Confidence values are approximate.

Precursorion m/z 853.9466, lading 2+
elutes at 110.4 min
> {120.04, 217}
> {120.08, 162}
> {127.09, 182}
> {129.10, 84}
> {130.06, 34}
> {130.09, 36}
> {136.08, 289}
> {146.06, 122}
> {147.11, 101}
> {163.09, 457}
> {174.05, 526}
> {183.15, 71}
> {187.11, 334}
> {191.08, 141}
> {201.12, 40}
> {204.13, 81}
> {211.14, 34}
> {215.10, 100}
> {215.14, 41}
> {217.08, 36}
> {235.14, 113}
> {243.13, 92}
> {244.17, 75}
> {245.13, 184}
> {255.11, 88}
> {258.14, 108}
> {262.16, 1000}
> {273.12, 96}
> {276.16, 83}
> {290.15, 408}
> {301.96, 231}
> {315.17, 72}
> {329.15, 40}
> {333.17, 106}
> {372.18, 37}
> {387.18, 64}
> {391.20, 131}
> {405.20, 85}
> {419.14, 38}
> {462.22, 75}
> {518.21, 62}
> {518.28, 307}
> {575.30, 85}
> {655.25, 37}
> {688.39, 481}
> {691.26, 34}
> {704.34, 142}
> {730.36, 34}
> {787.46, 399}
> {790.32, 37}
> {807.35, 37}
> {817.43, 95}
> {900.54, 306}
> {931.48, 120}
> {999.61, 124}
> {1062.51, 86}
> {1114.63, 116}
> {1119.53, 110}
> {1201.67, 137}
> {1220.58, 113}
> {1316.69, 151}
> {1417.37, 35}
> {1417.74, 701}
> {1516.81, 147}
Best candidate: W[Trp->Kynurenin]VTDSDVIVGILEEK
Match confidence: 90%
Modified residues: oxidation to kynurenine on W1
Monoisotopic mass: 1705.8774 Da
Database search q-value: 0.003
Taxon: Arabidopsis thaliana
Measured neutral mass: 1705.879 Da
Order taken from the database: G10-I11
Matched peaks: 262.16: a2 | 1417.74: y13 | 688.39: y6 | 163.09: a1 | 290.15: b2 | 787.46: y7 | 187.11: internal-DV-CO | 518.28: y4 | 900.54: y8 | 1316.69: y12 | 1516.81: y14 | 1201.67: y11 | 391.20: b3 | 999.61: y9 | 1114.63: y10 | 258.14: y2-H2O | 147.11: y1 | 215.10: internal-DV | 243.13: internal-LE | 405.20: y3 | 129.10: y1-H2O | 276.16: y2 | 387.18: y3-H2O | 215.14: internal-LE-CO | 201.12: internal-VT | 419.14: internal-TDSD | 372.18: internal-LEE | 807.35: b7 | 130.09: y1-NH3 | 217.08: internal-TD

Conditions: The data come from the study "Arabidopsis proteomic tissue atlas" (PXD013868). Organism(s): Arabidopsis thaliana. Experimental condition: strain: Columbia-0; genotype: wild type. Protease used: trypsin. Data were collected with HCD fragmentation on Q Exactive HF.